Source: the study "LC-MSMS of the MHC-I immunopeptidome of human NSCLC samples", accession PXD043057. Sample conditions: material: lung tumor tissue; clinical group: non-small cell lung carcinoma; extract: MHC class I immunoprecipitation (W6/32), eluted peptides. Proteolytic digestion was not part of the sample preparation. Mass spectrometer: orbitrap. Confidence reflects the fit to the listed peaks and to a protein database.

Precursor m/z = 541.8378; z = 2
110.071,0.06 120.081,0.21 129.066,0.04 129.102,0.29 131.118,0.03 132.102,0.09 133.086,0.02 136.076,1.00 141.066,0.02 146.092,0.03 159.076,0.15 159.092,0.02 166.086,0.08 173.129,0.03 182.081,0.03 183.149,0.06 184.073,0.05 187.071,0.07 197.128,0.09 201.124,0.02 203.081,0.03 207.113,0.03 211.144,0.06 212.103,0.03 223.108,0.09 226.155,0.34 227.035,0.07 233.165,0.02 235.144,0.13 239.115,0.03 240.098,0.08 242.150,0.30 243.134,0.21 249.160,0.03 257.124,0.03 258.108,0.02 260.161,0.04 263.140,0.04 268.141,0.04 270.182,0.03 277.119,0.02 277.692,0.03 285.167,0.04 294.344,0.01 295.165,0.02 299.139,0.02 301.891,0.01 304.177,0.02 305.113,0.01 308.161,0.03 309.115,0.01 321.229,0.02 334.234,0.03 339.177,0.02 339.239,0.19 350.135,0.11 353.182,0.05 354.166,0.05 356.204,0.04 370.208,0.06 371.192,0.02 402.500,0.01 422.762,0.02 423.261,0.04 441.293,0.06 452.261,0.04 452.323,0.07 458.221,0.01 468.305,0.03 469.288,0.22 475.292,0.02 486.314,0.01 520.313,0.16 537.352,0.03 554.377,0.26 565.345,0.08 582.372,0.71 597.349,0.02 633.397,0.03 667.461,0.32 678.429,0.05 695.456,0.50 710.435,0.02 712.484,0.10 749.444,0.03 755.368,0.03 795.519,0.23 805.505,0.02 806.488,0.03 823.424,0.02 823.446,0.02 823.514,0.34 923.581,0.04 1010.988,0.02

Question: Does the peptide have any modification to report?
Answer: No modifications to list.

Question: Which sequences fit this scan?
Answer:
1. QRALLLQQL (confidence 0.99)

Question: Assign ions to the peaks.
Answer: 132.10 is y1; 260.16 is y2; 285.17 is b2; 356.20 is b3; 469.29 is b4; 582.37 is b5; 695.46 is b6; 823.51 is b7; 242.15 is y2-H2O; 243.13 is y2-NH3; 370.21 is y3-H2O; 371.19 is y3-NH3; 268.14 is b2-NH3; 339.18 is b3-NH3; 452.26 is b4-NH3; 565.35 is b5-NH3; 678.43 is b6-NH3; 805.51 is b7-H2O; 806.49 is b7-NH3; 441.29 is a4; 554.38 is a5; 667.46 is a6; 795.52 is a7
Looks chimeric with: DAYVLPKLY, 2+, precursor 541.30. Ions: 182.08 is y1; 187.07 is b2; 295.17 is y2; 350.14 is b3; 423.26 is y3; 520.31 is y4; 633.40 is y5